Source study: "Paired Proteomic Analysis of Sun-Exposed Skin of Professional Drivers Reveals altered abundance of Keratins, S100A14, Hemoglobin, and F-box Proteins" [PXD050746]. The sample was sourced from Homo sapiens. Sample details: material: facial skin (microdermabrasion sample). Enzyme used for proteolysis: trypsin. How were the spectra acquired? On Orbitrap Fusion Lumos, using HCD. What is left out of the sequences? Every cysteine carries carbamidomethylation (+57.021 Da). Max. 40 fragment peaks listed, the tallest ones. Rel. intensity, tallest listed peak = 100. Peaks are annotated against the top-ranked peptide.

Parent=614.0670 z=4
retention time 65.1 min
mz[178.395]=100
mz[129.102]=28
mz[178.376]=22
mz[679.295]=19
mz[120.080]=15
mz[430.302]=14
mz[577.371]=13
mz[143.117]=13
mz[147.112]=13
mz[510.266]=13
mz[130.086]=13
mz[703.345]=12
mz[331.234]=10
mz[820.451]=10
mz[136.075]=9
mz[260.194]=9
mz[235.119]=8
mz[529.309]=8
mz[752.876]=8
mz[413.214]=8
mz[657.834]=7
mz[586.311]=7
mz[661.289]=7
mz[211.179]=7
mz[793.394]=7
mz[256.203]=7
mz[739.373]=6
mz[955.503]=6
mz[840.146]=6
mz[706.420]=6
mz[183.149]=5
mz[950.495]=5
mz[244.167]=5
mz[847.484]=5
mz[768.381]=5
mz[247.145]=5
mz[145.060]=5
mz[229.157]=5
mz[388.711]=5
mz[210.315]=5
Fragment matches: y1 at 147.112; y2 at 260.194; y3 at 331.234; y4 at 430.302; y5 at 577.371; y6 at 706.420; y7 at 820.451; b5 at 679.295; b11^2 at 703.345; b12^2 at 752.876; y1-H2O at 129.102; y1-NH3 at 130.086; b5-H2O at 661.289; immonium F at 120.080; immonium Y at 136.075
Interpretation: KYEEELSLRPCVENEFVALK (confidence 0.99)
Mods: only the fixed ones
Precursor mass error: +3.3 ppm
Intensity explained: 40%
Cleavages seen: 10 of 19
Protein: Keratin, type II cuticular Hb2 (KRT82, Q9NSB4)
Position in protein: 207-226